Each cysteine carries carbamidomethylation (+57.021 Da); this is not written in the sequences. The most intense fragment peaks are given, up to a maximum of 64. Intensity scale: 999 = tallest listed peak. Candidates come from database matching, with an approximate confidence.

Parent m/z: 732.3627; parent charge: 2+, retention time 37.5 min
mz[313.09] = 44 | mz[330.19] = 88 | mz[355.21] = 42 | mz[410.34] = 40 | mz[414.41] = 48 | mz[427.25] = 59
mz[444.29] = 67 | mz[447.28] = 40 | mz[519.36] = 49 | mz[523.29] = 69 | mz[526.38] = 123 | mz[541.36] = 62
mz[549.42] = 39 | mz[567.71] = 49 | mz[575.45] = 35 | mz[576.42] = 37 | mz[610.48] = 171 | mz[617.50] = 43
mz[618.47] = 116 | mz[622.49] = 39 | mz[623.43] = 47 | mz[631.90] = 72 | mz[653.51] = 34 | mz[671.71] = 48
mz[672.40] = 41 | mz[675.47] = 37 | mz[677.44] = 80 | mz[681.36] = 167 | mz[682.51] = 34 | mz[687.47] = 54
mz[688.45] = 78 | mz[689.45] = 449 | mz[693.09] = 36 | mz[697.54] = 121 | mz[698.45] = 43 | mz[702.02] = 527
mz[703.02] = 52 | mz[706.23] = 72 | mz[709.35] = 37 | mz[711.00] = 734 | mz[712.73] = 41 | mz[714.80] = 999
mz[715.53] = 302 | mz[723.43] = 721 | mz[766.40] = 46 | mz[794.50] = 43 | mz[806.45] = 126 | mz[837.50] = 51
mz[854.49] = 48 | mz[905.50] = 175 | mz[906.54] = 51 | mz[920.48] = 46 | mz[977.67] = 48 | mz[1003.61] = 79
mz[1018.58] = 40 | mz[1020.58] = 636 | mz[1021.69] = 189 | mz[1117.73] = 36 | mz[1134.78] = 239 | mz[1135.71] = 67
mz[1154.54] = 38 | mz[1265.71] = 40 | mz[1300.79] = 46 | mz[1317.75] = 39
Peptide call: NSQNPELAEK[Carbamyl]YK
How sure: highly likely, 85%
Alternatives: something unlisted [less likely, 15%]
Elemental formula: C62H98N18O23 | Monoisotopic mass: 1462.7052 Da | Precursor mass error: +3.8 ppm | Intensity explained: 40% | Bond coverage: 10 of 11 | From protein: Peptide deformylase 2 (defB, Q45495) | Measured neutral mass: 1462.711 Da | Order taken from the database: E9-K10
Marked peaks: 313.09 b3-NH3; 330.19 b3; 427.25 b4-NH3; 444.29 b4; 523.29 b5-H2O; 541.36 b5; 610.48 y4; 631.90 y10^2; 675.47 y11^2; 681.36 y5; 682.51 y5 isotope; 723.43 p-H2O^2; 766.40 b7-NH3; 794.50 y6; 837.50 b8-NH3; 854.49 b8; 905.50 y7-H2O; 1003.61 y8-NH3; 1020.58 y8; 1021.69 y8 isotope; 1134.78 y9; 1135.71 y9 isotope; 1154.54 b10; 1317.75 b11

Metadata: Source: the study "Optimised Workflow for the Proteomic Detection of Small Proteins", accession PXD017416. The sample is from Bacillus subtilis subsp. subtilis str. 168. The sample: strain: 168 trp+; material: cells; extract: Lys-C digest; method: LTQ Orbitrap Elite, CID. Method used for fragmentation: CID. Fragment tolerance: 0.5 m/z.